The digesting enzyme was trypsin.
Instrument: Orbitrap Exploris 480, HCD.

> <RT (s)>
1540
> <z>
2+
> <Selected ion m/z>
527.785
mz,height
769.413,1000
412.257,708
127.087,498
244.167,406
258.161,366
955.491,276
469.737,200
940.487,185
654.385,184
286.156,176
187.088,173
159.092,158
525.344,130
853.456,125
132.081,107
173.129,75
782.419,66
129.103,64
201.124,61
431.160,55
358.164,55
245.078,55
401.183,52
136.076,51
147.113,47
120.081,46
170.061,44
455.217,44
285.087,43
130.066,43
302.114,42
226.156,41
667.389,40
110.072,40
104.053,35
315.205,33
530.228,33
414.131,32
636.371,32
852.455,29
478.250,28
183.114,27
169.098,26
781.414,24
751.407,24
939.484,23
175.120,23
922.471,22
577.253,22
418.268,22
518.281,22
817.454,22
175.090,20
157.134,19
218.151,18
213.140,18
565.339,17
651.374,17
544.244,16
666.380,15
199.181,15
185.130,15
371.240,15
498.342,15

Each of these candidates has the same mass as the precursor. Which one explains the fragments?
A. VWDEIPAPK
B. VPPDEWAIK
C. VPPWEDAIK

(A)
The b and y ions that match come to 12 for A, 3 for B and 3 for C.

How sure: confident
What each peak is: y1 +K (147.113); y2 +P (244.167); y3 +A (315.205); y4 +P (412.257); y5 +I (525.344); y6 +E (654.385); y7 +D (769.413); y8 +W (955.491); y8 2+ (478.250); b2 +VW (286.156); b3 +D (401.183); b4 +E (530.228); y1-H2O (129.103); y2-H2O (226.156); y6-H2O (636.371); y7-H2O (751.407); y8-NH3 2+ (469.737); a2 (258.161); int. PA (169.098); int. DE (245.078); int. WD (302.114); int. DEI (358.164); int. WDE (431.160); int. DEIP (455.217); int. WDEI (544.244); imm W (159.092)